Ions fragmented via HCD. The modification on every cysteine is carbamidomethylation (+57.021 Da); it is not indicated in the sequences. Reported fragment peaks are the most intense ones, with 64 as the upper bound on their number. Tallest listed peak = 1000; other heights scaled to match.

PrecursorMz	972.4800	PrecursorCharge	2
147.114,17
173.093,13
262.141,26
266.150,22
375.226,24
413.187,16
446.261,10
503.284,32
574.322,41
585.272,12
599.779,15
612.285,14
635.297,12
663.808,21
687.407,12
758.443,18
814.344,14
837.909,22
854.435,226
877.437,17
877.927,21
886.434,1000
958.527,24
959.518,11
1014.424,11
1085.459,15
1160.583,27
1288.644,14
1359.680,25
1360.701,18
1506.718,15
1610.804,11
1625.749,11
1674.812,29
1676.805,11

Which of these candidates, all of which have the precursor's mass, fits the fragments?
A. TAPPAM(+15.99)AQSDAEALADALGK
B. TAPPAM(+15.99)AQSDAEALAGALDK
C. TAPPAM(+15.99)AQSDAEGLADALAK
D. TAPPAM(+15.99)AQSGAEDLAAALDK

Answer: B (TAPPAM(+15.99)AQSDAEALAGALDK). A count of matched b and y ions gives 15 for A, 18 for B, 12 for C and 13 for D.

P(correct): 99%
Peaks accounted for: 886.43 = y18++; 854.44 = y18-CH4SO++; 574.32 = y6; 503.28 = y5; 1674.81 = y17; 1160.58 = y12; 262.14 = y2; 1359.68 = y14; 375.23 = y3; 958.53 = y10; 266.15 = int(APP); 837.91 = y17++; 877.93 = y18-NH3++; 758.44 = y8; 877.44 = y18-H2O++; 147.11 = y1; 413.19 = int(PPAM(+15.99)); 1506.72 = y15; 1288.64 = y13; 612.29 = int(PPAM(+15.99)AQ); 173.09 = b2; 585.27 = b6; 687.41 = y7; 1610.80 = y17-CH4SO; 446.26 = y4